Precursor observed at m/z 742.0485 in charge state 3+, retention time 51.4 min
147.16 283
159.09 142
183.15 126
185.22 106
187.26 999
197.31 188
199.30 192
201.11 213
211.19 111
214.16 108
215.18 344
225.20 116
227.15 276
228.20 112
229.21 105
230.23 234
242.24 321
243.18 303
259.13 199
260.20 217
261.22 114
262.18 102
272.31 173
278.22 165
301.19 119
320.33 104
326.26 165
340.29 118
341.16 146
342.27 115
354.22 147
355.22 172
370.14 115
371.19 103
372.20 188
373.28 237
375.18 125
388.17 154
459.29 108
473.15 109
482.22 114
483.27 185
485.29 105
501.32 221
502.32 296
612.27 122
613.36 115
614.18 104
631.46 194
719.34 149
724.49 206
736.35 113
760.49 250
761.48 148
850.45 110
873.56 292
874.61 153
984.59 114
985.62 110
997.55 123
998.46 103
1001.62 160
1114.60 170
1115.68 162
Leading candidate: TIEDNYNFLLQLEEEILK (confidence 0.99)
PTMs: none
Calculated monoisotopic mass: 2223.1311 Da
Precursor error: -3.3 ppm
Share of listed intensity explained: 46%
Precursor neutral mass: 2223.124 Da
What each peak is:
y1 147.16
a2 or y3^2+ 187.26
b2 215.18
y2-18 242.24
y2 260.20
y3 373.28
b4 459.29
y4-17 485.29
y8^2+ 501.32
y4 502.32
b10^2+ 612.27
y5 631.46
b6-17 719.34
b6 736.35
y6 760.49
y6 iso1 761.48
b7 850.45
y7 873.56
y7 iso1 874.61
y8-17 984.59
b8 997.55
y8 1001.62
y9 1114.60

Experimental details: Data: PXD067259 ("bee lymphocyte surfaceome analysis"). Derived from Apis mellifera. Conditions of this sample: material: hemocytes; extract: cell-surface tryptic shaving peptides. Digestion was done with trypsin. Data were collected with HCD fragmentation on Orbitrap Exploris 240. MS2 resolution: low (0.5 m/z tolerance).